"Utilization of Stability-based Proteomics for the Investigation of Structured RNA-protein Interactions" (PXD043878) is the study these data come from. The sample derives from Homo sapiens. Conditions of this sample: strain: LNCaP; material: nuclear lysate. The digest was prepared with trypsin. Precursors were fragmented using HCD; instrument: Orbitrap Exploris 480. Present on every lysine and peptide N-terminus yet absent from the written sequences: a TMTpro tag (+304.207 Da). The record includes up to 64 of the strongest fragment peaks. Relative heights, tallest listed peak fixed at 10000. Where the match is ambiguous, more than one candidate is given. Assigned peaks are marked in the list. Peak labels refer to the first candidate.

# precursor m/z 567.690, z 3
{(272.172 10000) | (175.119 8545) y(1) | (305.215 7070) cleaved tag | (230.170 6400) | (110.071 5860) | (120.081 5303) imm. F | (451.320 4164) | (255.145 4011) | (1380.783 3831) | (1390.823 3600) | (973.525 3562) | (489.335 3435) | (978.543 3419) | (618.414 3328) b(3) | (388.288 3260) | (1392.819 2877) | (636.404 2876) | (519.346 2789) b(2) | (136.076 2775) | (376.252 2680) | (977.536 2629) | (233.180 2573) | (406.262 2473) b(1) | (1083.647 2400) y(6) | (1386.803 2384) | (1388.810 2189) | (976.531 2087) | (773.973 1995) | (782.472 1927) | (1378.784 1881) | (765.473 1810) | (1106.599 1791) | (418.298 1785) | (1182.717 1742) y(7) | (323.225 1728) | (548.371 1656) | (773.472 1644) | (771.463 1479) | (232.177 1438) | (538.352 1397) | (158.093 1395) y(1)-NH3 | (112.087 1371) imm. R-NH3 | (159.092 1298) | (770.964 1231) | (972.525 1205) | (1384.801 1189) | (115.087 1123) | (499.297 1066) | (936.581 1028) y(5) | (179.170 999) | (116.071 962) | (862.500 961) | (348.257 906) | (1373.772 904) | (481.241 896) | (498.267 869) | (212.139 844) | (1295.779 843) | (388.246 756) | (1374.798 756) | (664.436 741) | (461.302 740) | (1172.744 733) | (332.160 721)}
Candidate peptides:
#1 TIVFVETKR (prob. 0.99)
Modified residues: only the fixed ones
Molecular formula: C66[13C]14H135N15[15N]4O20
Calculated mass: 1700.0482 Da
Explained intensity: 25%
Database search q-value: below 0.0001
Protein: Probable ATP-dependent RNA helicase DDX5 (DDX5, P17844)
Taxon: Homo sapiens
Precursor neutral mass: 1700.048 Da
Residues whose order the peaks leave open: V5-K8